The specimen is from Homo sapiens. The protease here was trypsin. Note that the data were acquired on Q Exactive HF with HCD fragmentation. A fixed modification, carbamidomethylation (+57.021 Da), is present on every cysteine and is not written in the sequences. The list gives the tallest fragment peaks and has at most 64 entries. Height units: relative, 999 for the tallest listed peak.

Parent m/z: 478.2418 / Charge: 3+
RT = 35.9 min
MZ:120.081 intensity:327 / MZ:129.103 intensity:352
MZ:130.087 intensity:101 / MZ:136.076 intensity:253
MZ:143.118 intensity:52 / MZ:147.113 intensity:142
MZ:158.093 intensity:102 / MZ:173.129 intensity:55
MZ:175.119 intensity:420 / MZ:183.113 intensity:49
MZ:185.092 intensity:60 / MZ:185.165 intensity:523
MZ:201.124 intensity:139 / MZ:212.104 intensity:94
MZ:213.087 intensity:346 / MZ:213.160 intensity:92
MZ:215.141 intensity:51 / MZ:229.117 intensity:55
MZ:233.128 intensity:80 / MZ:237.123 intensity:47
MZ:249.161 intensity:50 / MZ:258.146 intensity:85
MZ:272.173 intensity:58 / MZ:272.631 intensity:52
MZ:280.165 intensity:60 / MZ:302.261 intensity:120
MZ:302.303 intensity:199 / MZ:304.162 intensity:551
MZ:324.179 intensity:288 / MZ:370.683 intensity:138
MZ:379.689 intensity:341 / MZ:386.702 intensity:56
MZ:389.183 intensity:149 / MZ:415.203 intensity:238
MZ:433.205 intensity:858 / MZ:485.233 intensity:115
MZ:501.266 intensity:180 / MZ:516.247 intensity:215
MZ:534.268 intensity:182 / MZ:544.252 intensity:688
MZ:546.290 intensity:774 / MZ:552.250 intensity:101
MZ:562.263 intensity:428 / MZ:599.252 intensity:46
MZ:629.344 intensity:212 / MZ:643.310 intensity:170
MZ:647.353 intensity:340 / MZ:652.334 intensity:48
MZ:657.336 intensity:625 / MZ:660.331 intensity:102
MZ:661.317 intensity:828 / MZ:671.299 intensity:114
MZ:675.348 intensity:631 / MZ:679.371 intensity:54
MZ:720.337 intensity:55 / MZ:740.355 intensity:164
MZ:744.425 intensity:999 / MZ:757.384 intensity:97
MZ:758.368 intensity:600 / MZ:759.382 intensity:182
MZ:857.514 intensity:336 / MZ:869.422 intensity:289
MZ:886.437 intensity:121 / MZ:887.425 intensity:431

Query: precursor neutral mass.
Result 1431.704 Da; calc: (m/z − 1.00728) × 3.

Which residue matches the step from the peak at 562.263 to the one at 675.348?
Between the peaks lies a gap of 113.085, matching leucine or isoleucine (L/I), for which the residue mass is 113.084.

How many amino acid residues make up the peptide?
Peptide length = 11 residues.

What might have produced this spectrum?
EFRELPN[Deamidated]IEER
Assignment confidence: almost certain, 99%

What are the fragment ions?
y3: 433.205
y5: 661.317
y4: 546.290
b4-H2O: 544.252
b5: 675.348
b5-H2O: 657.336
y6: 758.368
y2: 304.162
b7: 887.425
b4: 562.263
y1: 175.119
internal PN[Deamidated]: 213.087
y6 2+: 379.689
a5: 647.353
immonium F: 120.081
b7-H2O: 869.422
a4: 534.268
y5-H2O: 643.310
y6-H2O: 740.355
internal N[Deamidated]I-CO: 201.124
y6-H2O 2+: 370.683
y1-NH3: 158.093
internal PN[Deamidated]-CO: 185.092
b6 2+: 386.702
internal N[Deamidated]I: 229.117
b4-H2O 2+: 272.631
y10 2+: 652.334

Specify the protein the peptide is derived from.
Collagen alpha-3(VI) chain (COL6A3, P12111), residues 1598 to 1608.

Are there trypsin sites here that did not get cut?
Yes, 1; the enzyme did not cut after R3.

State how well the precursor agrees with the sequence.
Against the calculated m/z of 478.2404, the error is +2.9 ppm.

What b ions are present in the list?
b4, b5, b6 and b7.